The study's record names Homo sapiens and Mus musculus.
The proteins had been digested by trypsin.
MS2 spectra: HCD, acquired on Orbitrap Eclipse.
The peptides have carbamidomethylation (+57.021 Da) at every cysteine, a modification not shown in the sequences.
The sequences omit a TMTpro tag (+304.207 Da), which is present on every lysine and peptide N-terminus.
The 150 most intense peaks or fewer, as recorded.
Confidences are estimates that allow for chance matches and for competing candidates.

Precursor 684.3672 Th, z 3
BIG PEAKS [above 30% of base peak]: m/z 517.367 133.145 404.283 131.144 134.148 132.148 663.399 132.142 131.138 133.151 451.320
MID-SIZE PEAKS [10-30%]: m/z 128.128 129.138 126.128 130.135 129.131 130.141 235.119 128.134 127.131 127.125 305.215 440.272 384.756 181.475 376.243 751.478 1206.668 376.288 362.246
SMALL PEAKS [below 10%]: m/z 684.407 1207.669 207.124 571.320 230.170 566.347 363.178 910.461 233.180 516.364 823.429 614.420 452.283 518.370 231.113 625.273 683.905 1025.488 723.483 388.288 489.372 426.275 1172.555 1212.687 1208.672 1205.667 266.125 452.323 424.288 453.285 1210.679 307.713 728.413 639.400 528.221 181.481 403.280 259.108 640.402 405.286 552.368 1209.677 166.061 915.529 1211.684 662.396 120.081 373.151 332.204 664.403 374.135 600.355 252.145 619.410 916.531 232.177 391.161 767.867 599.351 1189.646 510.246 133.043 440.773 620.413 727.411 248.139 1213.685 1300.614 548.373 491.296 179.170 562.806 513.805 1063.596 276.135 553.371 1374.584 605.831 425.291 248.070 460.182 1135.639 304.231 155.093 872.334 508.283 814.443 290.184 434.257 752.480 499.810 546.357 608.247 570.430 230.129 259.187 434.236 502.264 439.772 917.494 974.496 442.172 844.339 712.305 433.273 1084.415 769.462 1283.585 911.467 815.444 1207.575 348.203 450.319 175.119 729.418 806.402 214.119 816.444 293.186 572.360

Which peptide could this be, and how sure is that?
1. VIPHQFDSCPDK, 0.99

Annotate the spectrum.
ion	m/z
Imm-F	120.081
reporter	126.128
reporter	127.125
reporter	127.131
reporter	128.128
reporter	128.134
reporter	129.131
reporter	129.138
reporter	130.135
reporter	130.141
reporter	131.138
reporter	131.144
reporter	132.142
reporter	132.148
Imm-C(cam)	133.043
reporter	133.145
reporter	133.151
reporter	134.148
int PH-CO	207.124
int PH	235.119
int SC	248.070
int QF-CO	248.139
int HQ	266.125
int QF	276.135
cleaved tag	305.215
y3²⁺	332.204
int IPH	348.203
int PHQ	363.178
b4²⁺	376.243
a1	376.288
int QFD	391.161
b1	404.283
b1 13C	405.286
b5²⁺	440.272
b5²⁺ 13C	440.773
y1	451.320
y1 13C	452.323
a2	489.372
int PHQF	510.246
b6²⁺	513.805
b2	517.367
b2 13C	518.370
int HQFD	528.221
b7-NH3²⁺	562.806
y2	566.347
b7²⁺	571.320
b8-H2O²⁺	605.831
b3	614.420
int PHQFD	625.273
y3	663.399
y3 13C	664.403
int PHQFDS	712.305
a4	723.483
b4	751.478
b4 13C	752.480
y10²⁺	767.867
y4-NH3	806.402
y4	823.429
y5	910.461
y5 13C	911.467
y6	1025.488
y7	1172.555
y8-NH3	1283.585
y8	1300.614

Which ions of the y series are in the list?
y1, y2, y3, y4, y5, y6, y7, y8 and y10.

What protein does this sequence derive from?
EVI5-like protein (EVI5L, Q96CN4, Homo sapiens), residues 334 to 345; number of other genes with the same peptide: 1.

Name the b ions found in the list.
b1, b2, b3, b4, b5, b6 and b7.

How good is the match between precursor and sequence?
Expected m/z 684.3674; deviation -0.3 ppm.